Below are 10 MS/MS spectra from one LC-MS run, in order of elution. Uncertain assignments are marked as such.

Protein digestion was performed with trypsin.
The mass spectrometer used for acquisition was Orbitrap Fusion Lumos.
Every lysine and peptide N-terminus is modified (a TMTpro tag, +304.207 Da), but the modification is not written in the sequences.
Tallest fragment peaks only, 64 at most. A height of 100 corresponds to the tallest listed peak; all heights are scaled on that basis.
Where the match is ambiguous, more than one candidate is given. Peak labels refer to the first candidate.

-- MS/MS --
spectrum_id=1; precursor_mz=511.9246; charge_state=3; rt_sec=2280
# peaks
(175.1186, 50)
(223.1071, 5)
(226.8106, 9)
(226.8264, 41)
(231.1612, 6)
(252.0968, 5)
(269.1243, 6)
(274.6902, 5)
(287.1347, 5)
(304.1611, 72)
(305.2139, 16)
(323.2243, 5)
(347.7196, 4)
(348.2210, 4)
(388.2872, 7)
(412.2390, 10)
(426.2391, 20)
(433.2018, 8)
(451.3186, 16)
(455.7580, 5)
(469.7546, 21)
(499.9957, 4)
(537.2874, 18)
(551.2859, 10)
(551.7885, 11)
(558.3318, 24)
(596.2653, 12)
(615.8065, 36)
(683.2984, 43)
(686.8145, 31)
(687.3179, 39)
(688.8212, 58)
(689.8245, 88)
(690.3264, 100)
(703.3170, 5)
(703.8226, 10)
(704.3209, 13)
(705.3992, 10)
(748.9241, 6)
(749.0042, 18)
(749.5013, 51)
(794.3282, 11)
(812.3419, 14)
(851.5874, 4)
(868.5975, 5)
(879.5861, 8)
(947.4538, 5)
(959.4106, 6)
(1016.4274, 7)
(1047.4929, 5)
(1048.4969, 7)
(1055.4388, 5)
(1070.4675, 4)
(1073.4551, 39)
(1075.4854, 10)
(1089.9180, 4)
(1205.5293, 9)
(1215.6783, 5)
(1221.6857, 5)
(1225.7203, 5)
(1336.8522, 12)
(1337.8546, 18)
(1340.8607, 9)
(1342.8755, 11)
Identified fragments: 175.1186: y(1), 231.1612: b(1)^2, 287.1347: y(2)-NH3, 304.1611: y(2), 305.2139: cleaved tag, 426.2391: b(5)^2, 433.2018: y(3), 469.7546: b(6)^2, 551.2859: b(7)^2, 551.7885: b(7)^2 M+1, 558.3318: b(3)-NH3, 596.2653: y(4), 615.8065: b(8)^2, 683.2984: y(5), 705.3992: b(4)-NH3, 794.3282: y(6)-H2O, 812.3419: y(6), 959.4106: y(7), 1016.4274: y(8), 1055.4388: y(9)-H2O, 1073.4551: y(9)
Matches:
#1 RGGFESYQ[Deamidated]ER | 99%
Calculated monoisotopic mass: 1532.7544 Da; Matched intensity: 38%

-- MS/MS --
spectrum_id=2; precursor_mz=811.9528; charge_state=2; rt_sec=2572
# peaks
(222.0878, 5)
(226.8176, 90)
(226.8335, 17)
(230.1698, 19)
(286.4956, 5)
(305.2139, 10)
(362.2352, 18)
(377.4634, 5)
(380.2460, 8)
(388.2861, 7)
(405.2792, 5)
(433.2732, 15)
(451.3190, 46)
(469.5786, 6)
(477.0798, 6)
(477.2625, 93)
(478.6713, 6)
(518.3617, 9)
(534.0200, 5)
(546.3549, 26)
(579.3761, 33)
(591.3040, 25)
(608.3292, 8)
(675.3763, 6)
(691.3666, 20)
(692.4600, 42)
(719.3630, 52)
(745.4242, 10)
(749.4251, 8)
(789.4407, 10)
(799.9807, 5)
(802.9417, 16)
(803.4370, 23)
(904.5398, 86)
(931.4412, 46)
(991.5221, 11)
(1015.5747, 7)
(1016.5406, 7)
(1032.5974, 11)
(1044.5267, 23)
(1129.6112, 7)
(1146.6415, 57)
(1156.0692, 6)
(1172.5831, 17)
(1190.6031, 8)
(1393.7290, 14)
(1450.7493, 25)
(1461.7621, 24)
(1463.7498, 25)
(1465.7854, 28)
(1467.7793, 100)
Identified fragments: 305.2139: cleaved tag, 362.2352: b(1), 451.3190: y(1), 477.2625: b(2), 579.3761: y(2), 591.3040: b(3), 691.3666: a(4), 692.4600: y(3), 719.3630: b(4), 802.9417: parent-H2O^2, 803.4370: parent-NH3^2, 904.5398: y(5), 931.4412: b(6), 1015.5747: y(6)-NH3, 1032.5974: y(6), 1044.5267: b(7), 1129.6112: y(7)-NH3, 1146.6415: y(7), 1172.5831: b(8)
Matches:
#1 GN[Deamidated]NQPDIQK | 99%
Calculated monoisotopic mass: 1621.8921 Da; Matched intensity: 54%

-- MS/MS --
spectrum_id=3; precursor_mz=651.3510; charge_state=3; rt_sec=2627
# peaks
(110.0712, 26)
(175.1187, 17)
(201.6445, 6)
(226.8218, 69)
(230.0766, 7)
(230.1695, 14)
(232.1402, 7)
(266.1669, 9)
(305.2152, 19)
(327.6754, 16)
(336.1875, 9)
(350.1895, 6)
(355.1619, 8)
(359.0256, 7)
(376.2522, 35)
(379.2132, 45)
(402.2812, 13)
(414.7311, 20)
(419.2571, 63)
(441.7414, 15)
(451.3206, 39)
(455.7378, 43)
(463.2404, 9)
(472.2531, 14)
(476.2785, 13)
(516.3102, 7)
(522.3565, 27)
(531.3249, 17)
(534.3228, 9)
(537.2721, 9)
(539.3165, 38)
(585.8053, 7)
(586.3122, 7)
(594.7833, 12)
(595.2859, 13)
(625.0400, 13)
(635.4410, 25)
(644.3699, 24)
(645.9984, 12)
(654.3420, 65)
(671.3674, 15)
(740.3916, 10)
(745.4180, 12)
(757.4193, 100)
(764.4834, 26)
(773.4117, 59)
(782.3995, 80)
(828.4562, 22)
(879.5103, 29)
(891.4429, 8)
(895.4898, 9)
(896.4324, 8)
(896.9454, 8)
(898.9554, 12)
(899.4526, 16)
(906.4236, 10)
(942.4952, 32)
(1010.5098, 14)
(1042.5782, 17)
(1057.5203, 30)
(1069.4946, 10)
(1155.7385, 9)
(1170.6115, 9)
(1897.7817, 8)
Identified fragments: 110.0712: imm. H, 305.2152: cleaved tag, 355.1619: int(PQE), 419.2571: b(1), 451.3206: y(1), 455.7378: b(5)^2, 516.3102: b(2), 522.3565: y(2), 537.2721: b(6)^2, 594.7833: b(7)^2, 595.2859: b(7)^2 M+1, 635.4410: y(3), 644.3699: b(3), 745.4180: a(4), 764.4834: y(4), 773.4117: b(4), 879.5103: y(5), 1042.5782: y(6)
Matches:
#1 NPQEHYN[Deamidated]ELAK | 99%
Calculated monoisotopic mass: 1951.0296 Da; Matched intensity: 34%

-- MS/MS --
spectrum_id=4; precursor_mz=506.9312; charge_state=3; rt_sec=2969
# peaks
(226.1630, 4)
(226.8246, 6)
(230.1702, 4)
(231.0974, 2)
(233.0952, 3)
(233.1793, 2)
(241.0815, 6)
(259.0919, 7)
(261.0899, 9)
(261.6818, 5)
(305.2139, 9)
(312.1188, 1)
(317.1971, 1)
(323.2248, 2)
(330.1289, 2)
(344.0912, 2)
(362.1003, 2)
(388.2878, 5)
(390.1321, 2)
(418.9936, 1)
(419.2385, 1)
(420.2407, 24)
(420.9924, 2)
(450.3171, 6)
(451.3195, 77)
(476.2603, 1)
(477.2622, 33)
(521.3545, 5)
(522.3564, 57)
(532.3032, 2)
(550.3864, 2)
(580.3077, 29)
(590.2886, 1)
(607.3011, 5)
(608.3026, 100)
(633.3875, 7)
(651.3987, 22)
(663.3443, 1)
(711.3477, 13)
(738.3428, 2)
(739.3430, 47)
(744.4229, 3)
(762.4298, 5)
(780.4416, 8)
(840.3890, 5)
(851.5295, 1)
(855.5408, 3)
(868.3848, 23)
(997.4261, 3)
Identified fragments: 226.1630: y(1)^2, 231.0974: int(EE-CO), 233.0952: int(ME-CO), 241.0815: int(EE-H2O), 259.0919: int(EE), 261.0899: int(ME), 261.6818: y(2)^2, 305.2139: cleaved tag, 312.1188: int(EEA-H2O), 317.1971: y(3)-H2O^2, 330.1289: int(EEA), 390.1321: int(MEE), 420.2407: b(1), 451.3195: y(1), 477.2622: b(2), 522.3564: y(2), 580.3077: a(3), 590.2886: b(3)-H2O, 608.3026: b(3), 633.3875: y(3)-H2O, 651.3987: y(3), 711.3477: a(4), 739.3430: b(4), 762.4298: y(4)-H2O, 780.4416: y(4), 840.3890: a(5), 868.3848: b(5), 997.4261: b(6)
Matches:
#1 N[Deamidated]GMMEEAK | 99%
Calculated monoisotopic mass: 1517.7715 Da; Matched intensity: 90%; Protein: Protein translocase subunit SecD (secD, Q6MKZ2); Position in protein: 361-368

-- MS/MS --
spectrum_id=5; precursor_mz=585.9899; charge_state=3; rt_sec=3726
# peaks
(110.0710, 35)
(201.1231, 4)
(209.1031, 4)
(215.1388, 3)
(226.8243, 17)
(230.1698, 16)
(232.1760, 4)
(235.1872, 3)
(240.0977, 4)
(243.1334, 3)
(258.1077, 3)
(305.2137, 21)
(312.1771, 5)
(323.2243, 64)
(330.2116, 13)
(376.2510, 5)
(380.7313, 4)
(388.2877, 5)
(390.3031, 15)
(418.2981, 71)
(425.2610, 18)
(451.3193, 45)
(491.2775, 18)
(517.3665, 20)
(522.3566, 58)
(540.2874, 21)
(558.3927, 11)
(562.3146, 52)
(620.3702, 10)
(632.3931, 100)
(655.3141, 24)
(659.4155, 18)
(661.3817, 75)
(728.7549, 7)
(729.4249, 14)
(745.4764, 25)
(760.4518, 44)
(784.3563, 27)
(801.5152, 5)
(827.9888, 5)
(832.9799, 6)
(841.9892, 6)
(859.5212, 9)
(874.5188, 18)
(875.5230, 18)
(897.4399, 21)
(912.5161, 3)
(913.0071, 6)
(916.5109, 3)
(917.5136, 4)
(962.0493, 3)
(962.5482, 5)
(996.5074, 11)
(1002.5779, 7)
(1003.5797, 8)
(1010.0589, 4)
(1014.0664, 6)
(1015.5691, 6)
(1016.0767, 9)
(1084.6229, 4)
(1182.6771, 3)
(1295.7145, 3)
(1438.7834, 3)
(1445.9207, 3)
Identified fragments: 110.0710: imm. H, 305.2137: cleaved tag, 312.1771: y(2), 376.2510: b(1), 425.2610: y(3), 491.2775: b(2), 540.2874: y(4), 562.3146: b(3), 655.3141: y(5), 661.3817: b(4), 760.4518: b(5), 784.3563: y(6), 859.5212: b(6), 897.4399: y(7), 996.5074: y(8)
Matches:
#1 ADAVVVLEN[Deamidated]DLHR | 99%
Calculated monoisotopic mass: 1754.9488 Da; Matched intensity: 36%

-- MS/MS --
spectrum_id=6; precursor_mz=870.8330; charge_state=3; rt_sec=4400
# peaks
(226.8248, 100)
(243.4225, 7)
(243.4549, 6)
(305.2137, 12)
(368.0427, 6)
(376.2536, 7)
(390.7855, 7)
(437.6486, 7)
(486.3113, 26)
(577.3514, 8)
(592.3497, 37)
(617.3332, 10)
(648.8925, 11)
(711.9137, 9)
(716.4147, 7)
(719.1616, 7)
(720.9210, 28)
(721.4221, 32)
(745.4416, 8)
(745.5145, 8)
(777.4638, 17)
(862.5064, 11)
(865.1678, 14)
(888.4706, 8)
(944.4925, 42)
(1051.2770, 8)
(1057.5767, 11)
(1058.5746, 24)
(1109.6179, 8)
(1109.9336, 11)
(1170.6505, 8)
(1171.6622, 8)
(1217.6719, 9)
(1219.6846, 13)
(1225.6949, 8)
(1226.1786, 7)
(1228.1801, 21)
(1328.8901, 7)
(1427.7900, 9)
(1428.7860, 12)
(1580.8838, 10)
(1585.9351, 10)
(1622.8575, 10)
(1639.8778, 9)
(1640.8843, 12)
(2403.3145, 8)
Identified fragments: -
Matches: no reliable match

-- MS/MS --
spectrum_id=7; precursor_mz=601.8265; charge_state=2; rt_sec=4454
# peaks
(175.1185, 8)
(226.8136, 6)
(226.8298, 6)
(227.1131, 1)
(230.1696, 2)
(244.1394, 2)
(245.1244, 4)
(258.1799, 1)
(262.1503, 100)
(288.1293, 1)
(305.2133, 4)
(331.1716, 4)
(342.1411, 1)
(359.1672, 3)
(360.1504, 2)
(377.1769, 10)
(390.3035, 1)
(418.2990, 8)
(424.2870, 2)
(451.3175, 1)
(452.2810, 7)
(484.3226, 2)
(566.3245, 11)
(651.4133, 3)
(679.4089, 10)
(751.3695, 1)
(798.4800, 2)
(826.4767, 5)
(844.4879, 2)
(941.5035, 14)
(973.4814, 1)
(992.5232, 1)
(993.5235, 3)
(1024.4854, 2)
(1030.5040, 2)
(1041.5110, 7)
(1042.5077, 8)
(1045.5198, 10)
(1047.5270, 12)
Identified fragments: 175.1185: y(1), 244.1394: y(2)-H2O, 245.1244: y(2)-NH3, 262.1503: y(2), 305.2133: cleaved tag, 359.1672: y(3)-H2O, 360.1504: y(3)-NH3, 377.1769: y(3), 424.2870: a(1), 452.2810: b(1), 566.3245: b(2), 651.4133: a(3), 679.4089: b(3), 751.3695: y(6), 798.4800: a(4), 826.4767: b(4), 941.5035: b(5)
Matches:
#1 FNLFN[Deamidated]SR | 99%
Calculated monoisotopic mass: 1201.6416 Da; Matched intensity: 69%

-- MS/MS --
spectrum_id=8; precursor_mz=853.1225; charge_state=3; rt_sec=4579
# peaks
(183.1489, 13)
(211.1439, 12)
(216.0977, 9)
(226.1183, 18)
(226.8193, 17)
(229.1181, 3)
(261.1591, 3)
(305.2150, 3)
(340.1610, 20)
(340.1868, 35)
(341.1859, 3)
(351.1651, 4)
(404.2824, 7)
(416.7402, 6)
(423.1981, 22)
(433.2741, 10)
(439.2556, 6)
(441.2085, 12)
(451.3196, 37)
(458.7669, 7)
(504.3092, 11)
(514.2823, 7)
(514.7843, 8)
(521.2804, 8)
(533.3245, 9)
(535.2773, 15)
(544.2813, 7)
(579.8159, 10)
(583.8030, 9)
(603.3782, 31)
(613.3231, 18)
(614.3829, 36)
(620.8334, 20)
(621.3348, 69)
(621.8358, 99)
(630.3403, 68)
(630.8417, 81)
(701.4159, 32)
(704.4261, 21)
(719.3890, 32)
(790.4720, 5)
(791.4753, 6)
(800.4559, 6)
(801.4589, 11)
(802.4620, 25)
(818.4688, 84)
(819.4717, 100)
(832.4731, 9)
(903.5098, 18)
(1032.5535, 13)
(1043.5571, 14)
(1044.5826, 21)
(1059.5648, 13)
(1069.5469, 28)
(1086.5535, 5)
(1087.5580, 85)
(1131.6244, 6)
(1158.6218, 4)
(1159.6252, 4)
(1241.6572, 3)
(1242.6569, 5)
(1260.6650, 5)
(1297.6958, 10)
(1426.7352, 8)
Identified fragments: 183.1489: int(PI-CO), 211.1439: int(PI), 229.1181: int(DL), 305.2150: cleaved tag, 340.1868: int(PIE), 404.2824: b(1), 439.2556: int(PIEV), 451.3196: y(1), 533.3245: b(2), 614.3829: y(2), 621.8358: y(8)-H2O^2, 630.8417: y(8)^2, 701.4159: y(3), 719.3890: b(4), 802.4620: y(4), 832.4731: b(5), 903.5098: y(5), 1032.5535: y(6), 1059.5648: a(8), 1069.5469: b(8)-H2O, 1087.5580: b(8), 1131.6244: y(7), 1242.6569: y(8)-H2O, 1260.6650: y(8), 1297.6958: b(10), 1426.7352: b(11)
Matches:
#1 VEADLN[Ammonia-loss]GTPIEVETTSYK | 70%

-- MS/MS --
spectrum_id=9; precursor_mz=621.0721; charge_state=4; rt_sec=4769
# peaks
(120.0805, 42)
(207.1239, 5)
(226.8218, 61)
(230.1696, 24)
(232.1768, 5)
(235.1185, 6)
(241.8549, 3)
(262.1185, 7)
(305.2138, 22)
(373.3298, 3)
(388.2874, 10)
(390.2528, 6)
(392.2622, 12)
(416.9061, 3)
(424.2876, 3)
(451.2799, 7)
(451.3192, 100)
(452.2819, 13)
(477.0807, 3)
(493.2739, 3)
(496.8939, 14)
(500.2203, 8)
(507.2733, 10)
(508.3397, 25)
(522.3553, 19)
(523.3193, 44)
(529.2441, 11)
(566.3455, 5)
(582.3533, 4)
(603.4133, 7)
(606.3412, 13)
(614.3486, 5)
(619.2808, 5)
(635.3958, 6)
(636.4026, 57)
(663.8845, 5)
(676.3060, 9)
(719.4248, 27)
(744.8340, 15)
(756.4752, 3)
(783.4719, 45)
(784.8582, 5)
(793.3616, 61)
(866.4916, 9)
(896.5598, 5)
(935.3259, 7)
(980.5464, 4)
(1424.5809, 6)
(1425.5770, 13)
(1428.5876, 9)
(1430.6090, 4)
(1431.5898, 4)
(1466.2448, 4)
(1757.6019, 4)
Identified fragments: 120.0805: imm. F, 207.1239: int(PH-CO), 235.1185: int(PH), 305.2138: cleaved tag, 424.2876: a(1), 451.3192: y(1), 452.2819: b(1), 496.8939: y(10)^3, 522.3553: y(2), 523.3193: b(2), 529.2441: y(11)^3, 614.3486: b(8)-NH3^2, 619.2808: y(8)^2, 636.4026: b(3), 676.3060: y(9)^2, 744.8340: y(10)^2, 783.4719: b(4), 793.3616: y(11)^2, 896.5598: b(5)
Matches:
#1 FAIFIPHNDNGYDEAK with a sodium ion in place of a proton (+21.982 Da); the site is not settled | 90%
Protein: Iron ABC transporter (Bd1610, Q6MML7); Position in protein: 141-156

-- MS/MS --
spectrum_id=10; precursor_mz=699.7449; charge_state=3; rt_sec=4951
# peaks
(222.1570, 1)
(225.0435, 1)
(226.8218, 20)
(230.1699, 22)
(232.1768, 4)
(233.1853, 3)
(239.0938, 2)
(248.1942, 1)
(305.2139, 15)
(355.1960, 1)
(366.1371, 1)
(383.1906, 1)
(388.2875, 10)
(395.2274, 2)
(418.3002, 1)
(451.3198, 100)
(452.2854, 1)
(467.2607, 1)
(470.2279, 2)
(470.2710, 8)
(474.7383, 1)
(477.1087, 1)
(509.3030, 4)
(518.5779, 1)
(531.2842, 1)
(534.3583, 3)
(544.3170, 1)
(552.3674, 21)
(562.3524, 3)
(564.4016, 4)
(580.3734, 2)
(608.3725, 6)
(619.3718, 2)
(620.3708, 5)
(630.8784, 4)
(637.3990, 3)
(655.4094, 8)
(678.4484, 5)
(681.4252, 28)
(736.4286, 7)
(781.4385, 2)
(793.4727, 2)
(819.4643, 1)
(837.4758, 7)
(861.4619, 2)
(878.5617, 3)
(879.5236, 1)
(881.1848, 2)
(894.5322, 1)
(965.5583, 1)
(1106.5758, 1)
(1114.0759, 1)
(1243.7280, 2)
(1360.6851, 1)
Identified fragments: 305.2139: cleaved tag, 383.1906: int(PN[Deamidated]GI), 451.3198: y(1), 452.2854: b(1), 509.3030: b(2), 564.4016: y(2), 580.3734: a(3), 608.3725: b(3), 630.8784: y(9)^2, 678.4484: y(3), 736.4286: b(4), 819.4643: b(5)-H2O, 837.4758: b(5), 878.5617: y(5), 1106.5758: b(8), 1243.7280: y(9)-NH3
Matches:
#1 FGVQTPN[Deamidated]GISLNLK | 90%
Calculated monoisotopic mass: 2096.2127 Da; Matched intensity: 48%; Protein: Transcriptional regulatory protein (Bd0446, Q6MQL9); Position in protein: 173-186